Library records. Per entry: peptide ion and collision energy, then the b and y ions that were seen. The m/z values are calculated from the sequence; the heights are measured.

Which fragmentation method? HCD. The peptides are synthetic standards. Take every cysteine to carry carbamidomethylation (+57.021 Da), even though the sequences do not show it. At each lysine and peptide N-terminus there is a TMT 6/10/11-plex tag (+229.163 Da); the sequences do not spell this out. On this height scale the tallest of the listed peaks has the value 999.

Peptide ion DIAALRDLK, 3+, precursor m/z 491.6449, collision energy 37
```
345.197(569) "b1"
376.276(719) "y1"
380.748(50) "y4++"
435.274(170) "b6++"
437.290(40) "y5++"
458.281(360) "b2"
472.808(50) "y6++"
489.360(709) "y2"
492.787(420) "b7++"
508.327(120) "y7++"
529.318(669) "b3"
549.329(40) "b8++"
564.869(519) "y8++"
600.355(999) "b4"
604.387(579) "y3"
713.440(160) "b5"
984.568(20) "b7"
```

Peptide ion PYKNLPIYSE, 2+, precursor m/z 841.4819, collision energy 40
```
148.060(70) "y1"
235.092(110) "y2"
398.156(30) "y3"
490.286(70) "b2"
537.839(999) "b5++"
586.366(170) "b6++"
608.293(20) "y5"
642.908(170) "b7++"
724.439(20) "b8++"
847.544(40) "b3"
961.587(160) "b4"
1074.671(50) "b5"
```

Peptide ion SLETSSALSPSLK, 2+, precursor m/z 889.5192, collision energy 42
```
317.202(999) "b1"
376.276(829) "y1"
430.286(480) "b2"
489.360(300) "y2"
516.319(90) "y8++"
559.329(899) "b3"
576.392(150) "y3"
660.377(390) "b4"
673.445(979) "y4"
747.409(370) "b5"
760.477(440) "y5"
834.441(599) "b6"
873.561(100) "y6"
905.478(569) "b7"
944.598(50) "y7"
1018.562(280) "b8"
1031.630(40) "y8"
1105.594(160) "b9"
1118.662(40) "y9"
1219.710(30) "y10"
1289.679(20) "b11"
1348.752(10) "y11"
```

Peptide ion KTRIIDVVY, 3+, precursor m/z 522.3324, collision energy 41
```
182.081(70) "y1"
281.150(10) "y2"
422.792(30) "b3++"
479.334(20) "b4++"
535.876(40) "b5++"
593.390(999) "b6++"
642.924(60) "b7++"
1185.772(20) "b6"
```

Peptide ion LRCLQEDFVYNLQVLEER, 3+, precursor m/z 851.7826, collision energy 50
```
175.119(529) "y1"
250.181(130) "b2++"
304.162(340) "y2"
330.197(80) "b3++"
343.254(180) "b1"
386.739(40) "b4++"
433.204(60) "y3"
450.768(120) "b5++"
499.355(120) "b2"
515.289(140) "b6++"
546.288(90) "y4"
572.803(999) "b7++"
645.357(80) "y5"
646.337(140) "b8++"
659.386(20) "b3"
695.871(30) "b9++"
772.470(70) "b4"
773.415(50) "y6"
886.499(40) "y7"
900.529(40) "b5"
1000.542(40) "y8"
1029.571(70) "b6"
1144.598(350) "b7"
1163.605(30) "y9"
1291.667(30) "b8"
```

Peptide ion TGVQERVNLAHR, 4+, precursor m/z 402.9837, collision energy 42
```
156.593(80) "y2++"
175.119(639) "y1"
192.111(20) "y3++"
312.178(360) "y2"
331.218(300) "b1"
383.215(320) "y3"
388.239(999) "b2"
433.259(50) "y7++"
450.759(310) "b6++"
487.308(200) "b3"
496.299(50) "y4"
497.781(60) "y8++"
500.293(40) "b7++"
557.314(290) "b8++"
561.810(70) "y9++"
611.344(20) "y10++"
615.366(70) "b4"
709.410(40) "y6"
744.409(50) "b5"
```

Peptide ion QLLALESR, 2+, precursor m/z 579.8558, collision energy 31
```
175.119(150) "y1"
262.151(999) "y2"
358.229(230) "b1"
391.194(20) "y3"
471.313(160) "b2"
504.278(30) "y4"
575.315(80) "y5"
584.397(230) "b3"
655.434(340) "b4"
688.399(110) "y6"
768.518(280) "b5"
801.483(230) "y7"
897.561(689) "b6"
984.593(90) "b7"
```

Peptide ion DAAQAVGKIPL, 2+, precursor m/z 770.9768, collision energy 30
```
229.155(46) "y2"
345.197(70) "b1"
416.234(46) "b2"
487.271(46) "b3"
600.361(441) "b8++"
615.330(70) "b4"
656.903(999) "b9++"
686.367(70) "b5"
756.518(93) "y5"
785.435(70) "b6"
855.586(46) "y6"
926.624(23) "y7"
1054.682(23) "y8"
1312.799(23) "b9"
```

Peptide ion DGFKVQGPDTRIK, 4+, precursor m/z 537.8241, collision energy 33
```
345.197(30) "b1"
373.758(999) "y4++"
376.276(50) "y1"
453.776(30) "b4++"
489.360(40) "y2"
503.310(30) "b5++"
553.979(10) "b11+++"
567.340(60) "b6++"
595.850(30) "b7++"
602.033(30) "y12+++"
701.890(519) "b9++"
```

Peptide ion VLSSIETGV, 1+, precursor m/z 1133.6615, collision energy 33
```
175.108(20) "y2"
276.155(30) "y3"
329.239(919) "b1"
405.198(20) "y4"
442.323(779) "b2"
529.355(599) "b3"
616.387(999) "b4"
729.471(519) "b5"
805.430(20) "y8"
858.513(809) "b6"
959.561(290) "b7"
1016.583(130) "b8"
```

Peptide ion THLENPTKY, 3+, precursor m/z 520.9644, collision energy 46
```
182.081(50) "y1"
234.642(120) "b2++"
291.184(30) "b3++"
331.218(460) "b1"
355.705(30) "b4++"
369.223(10) "y4++"
412.727(10) "b5++"
468.277(999) "b2"
539.339(220) "y2"
581.361(90) "b3"
640.387(200) "y3"
710.403(60) "b4"
737.440(160) "y4"
824.446(30) "b5"
851.482(20) "y5"
980.525(10) "y6"
```

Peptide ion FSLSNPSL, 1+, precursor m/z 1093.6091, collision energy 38
```
219.134(40) "y2"
316.187(150) "y3"
377.239(579) "b1"
430.230(10) "y4"
464.271(999) "b2"
577.355(490) "b3"
664.387(509) "b4"
778.430(350) "b5"
875.482(20) "b6"
962.514(20) "b7"
```

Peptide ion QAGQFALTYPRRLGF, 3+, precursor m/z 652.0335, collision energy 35
```
120.081(599) "imm F"
166.086(60) "y1"
223.108(40) "y2"
358.229(220) "b1"
373.227(70) "y6++"
429.266(160) "b2"
454.759(60) "y7++"
486.287(180) "b3"
492.293(80) "y4"
505.283(30) "y8++"
561.825(40) "y9++"
597.343(200) "y10++"
614.346(999) "b4"
670.877(40) "y11++"
731.904(50) "b11++"
745.447(100) "y6"
761.414(440) "b5"
763.417(110) "y13++"
798.936(350) "y14++"
832.451(579) "b6"
866.496(30) "b13++"
908.510(40) "y7"
945.536(110) "b7"
1009.558(30) "y8"
1046.583(60) "b8"
1193.679(30) "y10"
```